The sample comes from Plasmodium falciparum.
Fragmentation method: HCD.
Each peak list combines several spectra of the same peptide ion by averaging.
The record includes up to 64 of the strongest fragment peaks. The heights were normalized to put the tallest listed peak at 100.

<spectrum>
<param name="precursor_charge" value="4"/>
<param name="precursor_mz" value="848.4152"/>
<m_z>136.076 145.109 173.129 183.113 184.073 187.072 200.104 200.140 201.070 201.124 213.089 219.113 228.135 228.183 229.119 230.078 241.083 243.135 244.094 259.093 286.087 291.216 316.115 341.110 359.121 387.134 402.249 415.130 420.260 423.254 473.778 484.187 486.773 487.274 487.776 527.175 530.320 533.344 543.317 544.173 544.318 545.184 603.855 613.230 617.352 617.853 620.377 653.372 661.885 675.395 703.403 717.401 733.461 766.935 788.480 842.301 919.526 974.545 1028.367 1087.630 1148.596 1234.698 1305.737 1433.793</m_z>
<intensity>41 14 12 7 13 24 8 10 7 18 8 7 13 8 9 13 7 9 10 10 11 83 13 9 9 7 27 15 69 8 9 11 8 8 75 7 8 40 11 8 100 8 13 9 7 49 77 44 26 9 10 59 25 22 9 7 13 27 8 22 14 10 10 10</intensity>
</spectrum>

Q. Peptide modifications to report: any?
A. Yes, the peptide has an iTRAQ 4-plex tag on the N-terminus, an iTRAQ 4-plex tag on K1, phosphorylation on S13 and an iTRAQ 4-plex tag on K27.

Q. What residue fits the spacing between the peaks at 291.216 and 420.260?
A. The separation is 129.044, consistent with glutamate (E) at residue mass 129.043.

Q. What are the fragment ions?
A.
y1 +K[+144.1021]	291.22
y2 +E	420.26
y3 +I	533.34
y4 +S	620.38
y5 +L	733.46
y7 +AD	919.53
y10 +GGD	1148.60
b3 +[+144.1021]-K[+144.1021]EE	675.40
b4 +L	788.48
b5++ +G	423.25
b6 +E	974.55
b6++	487.78
b7 +L	1087.63
b7++	544.32
b8 +F	1234.70
b8++	617.85
b9 +A	1305.74
b9++	653.37
b10 +Q	1433.79
b10++	717.40
b11++ +V	766.94
y2-H2O	402.25
int LS-CO	173.13
int LS-H2O	183.11
int GE	187.07
int AQ	200.10
int QV-CO	200.14
int LS	201.12
int FA	219.11
int QV	228.14
int DL	229.12
int GGD	230.08
int EE-H2O	241.08
int EL	243.14
int EGG	244.09
int EE	259.09
int GEE	316.12
int EGGD	359.12
whole tag	145.11

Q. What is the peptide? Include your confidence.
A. [+144.1021]-K[+144.1021]EELGELFAQVPS[+79.9663]MGEEGGDADLSIEK[+144.1021] 0.99

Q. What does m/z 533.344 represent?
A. Ion: y3. m/z: 533.344. Corresponds to the last 3 residues (IEK), charge 1+.

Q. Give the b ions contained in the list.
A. b3, b4, b5, b6, b7, b8, b9, b10 and b11.

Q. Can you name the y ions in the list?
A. y1, y2, y3, y4, y5, y7 and y10.